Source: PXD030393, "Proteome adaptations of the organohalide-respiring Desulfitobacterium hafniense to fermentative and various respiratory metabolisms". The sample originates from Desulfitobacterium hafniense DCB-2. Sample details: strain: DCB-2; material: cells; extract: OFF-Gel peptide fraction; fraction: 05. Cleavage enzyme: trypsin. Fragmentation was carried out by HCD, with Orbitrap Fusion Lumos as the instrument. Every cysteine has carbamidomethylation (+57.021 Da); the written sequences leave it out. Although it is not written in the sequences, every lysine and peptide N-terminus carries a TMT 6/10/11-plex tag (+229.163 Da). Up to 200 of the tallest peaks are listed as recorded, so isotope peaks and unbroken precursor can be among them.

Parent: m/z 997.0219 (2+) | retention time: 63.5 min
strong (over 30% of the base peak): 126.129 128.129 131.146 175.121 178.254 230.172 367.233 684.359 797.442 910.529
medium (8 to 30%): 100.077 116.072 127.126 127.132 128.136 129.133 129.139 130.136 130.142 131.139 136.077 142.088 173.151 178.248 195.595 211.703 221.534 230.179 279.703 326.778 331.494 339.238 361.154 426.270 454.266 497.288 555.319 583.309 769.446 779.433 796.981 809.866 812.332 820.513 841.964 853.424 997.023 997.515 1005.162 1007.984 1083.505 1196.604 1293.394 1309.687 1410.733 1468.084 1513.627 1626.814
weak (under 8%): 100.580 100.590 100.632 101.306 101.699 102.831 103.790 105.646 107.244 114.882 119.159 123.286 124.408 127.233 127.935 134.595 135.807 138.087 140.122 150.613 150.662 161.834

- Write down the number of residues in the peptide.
  15 residues in total.

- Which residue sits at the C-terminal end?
  The residue is arginine (R).

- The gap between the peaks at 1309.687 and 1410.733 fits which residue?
  The interval measures 101.046 and matches threonine (T), residue mass 101.048.

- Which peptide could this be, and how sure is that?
    HSETIITENYTTAQR [firm, 99%]

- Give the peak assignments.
  - y1, 175.121
- y7, 853.424
- y10, 1196.604
- y11, 1309.687
- y12, 1410.733
- y14, 1626.814
- b1, 367.233
- b2, 454.266
- b3, 583.309
- b4, 684.359
- b5, 797.442
- b6, 910.529
- b5-H2O, 779.433
- b7-H2O²⁺, 497.288
- a1, 339.238
- a2, 426.270
- a3, 555.319
- a5, 769.446
- precursor²⁺, 997.023
- Imm-Y, 136.077
- whole tag, 230.172
- reporter ion, 126.129
- reporter ion, 127.126
- reporter ion, 127.132
- reporter ion, 128.129
- reporter ion, 128.136
- reporter ion, 129.133
- reporter ion, 129.139
- reporter ion, 130.136
- reporter ion, 130.142
- reporter ion, 131.139
- reporter ion, 131.146